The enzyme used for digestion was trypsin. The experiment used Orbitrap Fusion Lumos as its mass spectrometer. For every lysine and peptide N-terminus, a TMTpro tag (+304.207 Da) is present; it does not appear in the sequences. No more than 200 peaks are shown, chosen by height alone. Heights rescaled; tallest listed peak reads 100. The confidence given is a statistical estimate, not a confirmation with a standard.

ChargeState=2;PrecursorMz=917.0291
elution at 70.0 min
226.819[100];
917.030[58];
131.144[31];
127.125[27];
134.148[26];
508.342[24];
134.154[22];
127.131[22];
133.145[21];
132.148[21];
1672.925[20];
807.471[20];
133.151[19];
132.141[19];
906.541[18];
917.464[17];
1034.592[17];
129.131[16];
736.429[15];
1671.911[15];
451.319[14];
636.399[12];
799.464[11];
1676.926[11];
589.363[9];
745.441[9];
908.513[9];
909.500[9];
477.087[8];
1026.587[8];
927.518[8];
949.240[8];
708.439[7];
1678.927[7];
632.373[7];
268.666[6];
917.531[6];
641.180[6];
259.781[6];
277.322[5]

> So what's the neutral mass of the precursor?
From (m/z − 1.00728) × 2 we get 1832.044 Da.

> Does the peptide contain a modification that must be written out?
No reportable modification.

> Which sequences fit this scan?
- GLNFAVQYQGK [high]

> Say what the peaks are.
127.13,reporter ion
127.13,reporter ion
129.13,reporter ion
131.14,reporter ion
132.14,reporter ion
132.15,reporter ion
133.15,reporter ion
133.15,reporter ion
134.15,reporter ion
134.15,reporter ion
451.32,y1
508.34,y2
589.36,b3
636.40,y3
708.44,a4
736.43,b4
799.46,y4
807.47,b5
906.54,b6
908.51,precursor-NH3++
917.03,precursor++
917.53,precursor++ 13C
927.52,y5
1026.59,y6
1034.59,b7